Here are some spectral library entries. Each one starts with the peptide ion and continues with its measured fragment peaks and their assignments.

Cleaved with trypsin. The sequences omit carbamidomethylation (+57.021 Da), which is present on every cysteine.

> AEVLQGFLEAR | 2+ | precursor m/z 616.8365
201.0870:100% b2
86.0964:65% imm(L/I)
692.3720:62% y6
300.1552:50% b3
820.4306:47% y7
173.0919:36% a2
136.0758:36%
120.0808:36% imm(F)
933.5149:30% y8
246.1561:21% y2
803.4073:14% y7-NH3
185.1648:13% VL-CO internal
110.0713:11%
102.0550:11% imm(E)
175.1189:11% y1
1032.5928:10% y9
242.1502:10% LQ internal
488.2841:9% y4
101.0709:9% imm(Q)
375.1973:8% y3
503.2582:8%
207.1121:8%
213.1599:7% VL internal
87.0553:7%
635.3521:7% y5
133.0430:7%
1033.5752:6%
129.1023:6%
802.4149:5% y7-H2O
331.2090:5%
155.0816:5%
272.1610:5% a3
201.1235:4%
158.0925:4% y1-NH3
143.1180:4%
131.1179:4%
413.2383:4% b4
255.1340:4%
130.0861:2%
91.0541:2%
898.4755:2%
682.3844:2%
385.2440:2% a4
815.4753:2%
446.2375:2% LQGF internal
468.2925:2%
147.1128:2%
314.1725:2% LEA internal
120.0726:1%
200.1389:1%
183.1123:1%
324.1928:1%
186.1239:1%
428.2210:1%
186.0869:1% QG internal
112.0872:1% imm(R-NH3)
333.1591:1%
115.0865:1%
241.1561:1%
282.1432:1% b3-H2O
284.1922:1%
200.1028:1%
401.2206:1%
763.8917:1%
Estimated confidence: 0.99

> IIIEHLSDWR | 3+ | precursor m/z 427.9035
361.1980:100% y2
157.1336:77%
199.1805:73% a2
110.0713:62% imm(H)
243.1341:38% IE internal
215.1389:36% IE-CO internal
331.1974:24%
676.3422:24% y5
563.2562:21% y4
129.1022:20%
185.1285:19%
251.1500:18% HL internal
380.1915:18% IEH internal
453.2085:17% HLSD internal
494.2602:17%
813.4014:15% y6
942.4428:13% y7
227.1749:12% b2
130.0864:12%
744.4026:12%
249.0988:10% EH-H2O internal
493.2760:10% IIEH internal
631.3192:10%
175.1190:10% y1
414.2146:10%
159.0913:9% imm(W)
223.1550:9% HL-CO internal
857.4896:8%
356.2170:8% IIE internal
102.0549:8% imm(E)
147.1130:8%
267.1083:8% EH internal
364.2338:7%
136.0756:6%
301.1297:6%
986.5253:6%
527.2950:6%
98.9841:6%
656.3380:5%
943.4303:5%
344.1710:5% y2-NH3
695.3297:5%
197.1284:5%
120.0808:5%
234.1446:5%
273.1349:5%
221.1033:3%
606.3623:3% b5
465.2823:3%
769.4156:3%
638.3267:2%
284.1709:2%
475.2672:2%
156.0770:2%
476.2472:2%
187.1442:2%
327.1444:2%
295.1064:2%
808.4162:2%
130.0655:2%
447.2682:2%
628.3512:2%
582.2528:2%
516.0163:2%
Estimated confidence: 0.99

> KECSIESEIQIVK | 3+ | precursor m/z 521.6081
136.0761:100%
147.1128:82% y1
129.1019:80% y1-H2O
481.2770:77%
242.1500:60%
505.2066:54% b4
120.0807:53%
600.4085:51% y5
618.2935:47% b5
130.0861:46% y1-NH3
301.0592:38%
246.1808:38% y2
816.4828:36% y7
110.0712:22%
487.1985:20% b4-H2O
487.3205:20% y4
199.0710:19%
217.0819:19%
299.0618:19%
683.4055:17%
945.5243:17% y8
244.1661:16% y4^2
175.1190:15%
796.4995:14%
410.2388:14%
600.2808:13% b5-H2O
470.2968:13% y4-NH3
226.1178:12%
359.2670:12% y3
171.0774:12%
238.1196:12%
189.0872:11%
115.0863:11%
267.1153:11%
157.1341:11%
235.1065:11%
248.1596:10%
437.7636:10%
173.1284:10%
311.1679:10%
215.1375:10%
347.5885:10%
212.1037:9%
201.1235:9%
213.1608:9%
366.9907:9%
406.1422:9%
289.2788:9%
126.0550:8%
197.1292:7%
223.0644:7%
162.6974:7%
130.0499:6%
116.1340:5%
147.1203:5%
Estimated confidence: 0.99

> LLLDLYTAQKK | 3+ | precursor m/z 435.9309
143.1178:100%
110.0712:82%
199.1804:60% a2
488.3181:56%
136.0756:45% imm(Y)
256.2018:36%
129.1021:36% y1-H2O
588.3714:35%
120.0806:34%
175.1183:29%
389.2520:28%
444.2355:27%
575.3505:27% y5
601.4025:26%
427.2080:26%
201.1232:21%
98.9841:20%
738.4222:19% y6
227.1753:17% b2
204.1341:16%
200.1390:16%
701.4520:16%
342.2013:16%
253.0923:16%
853.4851:14%
101.0710:14% imm(Q)
966.5261:14% y8
229.1181:13%
404.2487:13%
98.0965:12%
183.1121:12%
166.0862:12%
147.1130:11% y1
92.4311:10%
130.0866:9% y1-NH3
399.2162:6%
149.0232:6%
517.3320:6%
967.5168:6%
157.1339:6%
317.2177:5%
251.1508:5%
540.2937:5%
557.3194:5%
366.1779:4%
296.1974:4%
851.5047:4% y7
367.2330:4%
739.4094:4%
288.2021:4%
211.1803:4%
852.4953:4%
588.4546:4%
275.2083:4% y2
526.0227:4%
257.2001:4% y2-H2O
858.1944:3%
158.0921:3%
197.1277:3%
887.0553:3%
512.2968:3%
826.4156:3%
210.9504:3%
91.0543:3%
Estimated confidence: 0.99

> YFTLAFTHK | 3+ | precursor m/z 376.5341
136.0756:100% imm(Y)
120.0806:59% imm(F)
187.1439:30% TL-CO internal
86.0963:26% imm(L/I)
110.0712:20% imm(H)
283.1436:16% a2
603.3250:12% y5
91.0542:11%
176.1065:11%
119.0491:11%
284.1720:10% y2
221.1273:9% FT-CO internal
385.2188:8% y3
84.0808:8% imm(K-NH3)
532.2876:8% y4
239.1136:8% TH internal
716.4078:7% y6
266.1607:7% y2-H2O
394.1752:6% b3-H2O
147.0441:6%
249.1221:5% FT internal
215.1396:5% TL internal
412.1864:5% b3
231.1126:5% FT-H2O internal
156.0767:4%
311.1390:4% b2
147.1125:4% y1
129.1019:3% y1-H2O
101.0710:3%
195.0878:3%
211.1181:2% TH-CO internal
103.0544:2%
115.0751:2%
817.4551:2% y7
457.2183:2% AFTH internal
130.0862:2% y1-NH3
286.1754:2% TLA internal
257.1242:2%
107.0493:1%
143.1174:1%
386.1797:1% FTH internal
344.1969:1%
197.1278:1% TL-H2O internal
514.2759:1% y4-H2O
89.0596:1%
368.1683:1% FTH-H2O internal
475.2280:1%
157.1323:1%
Estimated confidence: 0.99

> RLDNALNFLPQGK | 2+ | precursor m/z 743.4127
429.2455:100% y4
1057.5806:78% b9
1029.5818:54% a9
226.1185:40% PQ internal
120.0808:39% imm(F)
204.1341:36% y2
944.4972:33% b8
797.4246:22% b7
385.2195:21% b3
129.1020:18% y1-H2O
916.5048:17% a8
411.2341:14% y4-H2O
115.0869:13%
1282.6884:11% b11
394.2097:11%
1059.5717:9%
147.1125:9% y1
283.1407:9% PQG internal
186.1238:8% y2-H2O
917.4960:8%
683.3796:7% b6
1013.5685:6%
110.0713:4%
314.1830:4% y3-H2O
130.0862:4% y1-NH3
570.2988:4% b5
429.1874:4%
332.1924:3% y3
412.2198:3% y4-NH3
198.1239:3% PQ-CO internal
315.1649:3% y3-NH3
542.3322:3% y5
1254.6814:3%
301.1491:3%
1172.6211:3%
1012.5518:2%
136.0760:2%
1040.5562:2% b9-NH3
112.0869:2% imm(R-NH3)
858.4888:2%
641.3698:2%
141.1017:2%
131.6817:2%
358.1127:2%
373.0054:2%
187.1069:2% y2-NH3
183.4271:2%
113.7106:2%
120.4737:2%
158.6372:2%
108.7751:2%
103.0537:2%
103.5447:1%
387.4697:1%
126.4829:1%
Estimated confidence: 0.99